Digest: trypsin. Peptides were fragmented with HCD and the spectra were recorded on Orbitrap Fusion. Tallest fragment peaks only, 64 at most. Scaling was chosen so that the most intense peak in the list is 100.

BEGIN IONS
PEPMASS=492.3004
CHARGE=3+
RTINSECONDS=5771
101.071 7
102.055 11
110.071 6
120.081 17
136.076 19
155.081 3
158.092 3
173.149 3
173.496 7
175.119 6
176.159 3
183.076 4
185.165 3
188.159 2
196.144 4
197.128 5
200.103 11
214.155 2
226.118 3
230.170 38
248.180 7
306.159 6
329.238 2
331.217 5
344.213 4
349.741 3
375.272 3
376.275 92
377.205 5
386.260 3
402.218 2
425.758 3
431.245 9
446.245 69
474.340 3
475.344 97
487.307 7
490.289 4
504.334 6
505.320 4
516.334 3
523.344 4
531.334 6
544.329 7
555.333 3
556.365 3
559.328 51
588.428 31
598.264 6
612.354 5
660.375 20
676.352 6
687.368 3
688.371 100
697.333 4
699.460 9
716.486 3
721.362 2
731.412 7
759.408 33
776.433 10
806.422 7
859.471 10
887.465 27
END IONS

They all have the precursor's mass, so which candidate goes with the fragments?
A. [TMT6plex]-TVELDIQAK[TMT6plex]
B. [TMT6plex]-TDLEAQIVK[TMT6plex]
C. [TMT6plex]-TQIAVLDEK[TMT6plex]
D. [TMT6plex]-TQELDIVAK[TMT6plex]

Answer B: [TMT6plex]-TDLEAQIVK[TMT6plex].

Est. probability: 99%
Ions assigned:
688.371 → b4
475.344 → y2
376.275 → y1
446.245 → b2
559.328 → b3
230.170 → cleaved tag
759.408 → b5
588.428 → y3
887.465 → b6
660.375 → a4
200.103 → AQ internal
102.055 → imm. E
859.471 → a6
699.460 → y4-17
731.412 → a5
101.071 → imm. Q
531.334 → a3
331.217 → b1
716.486 → y4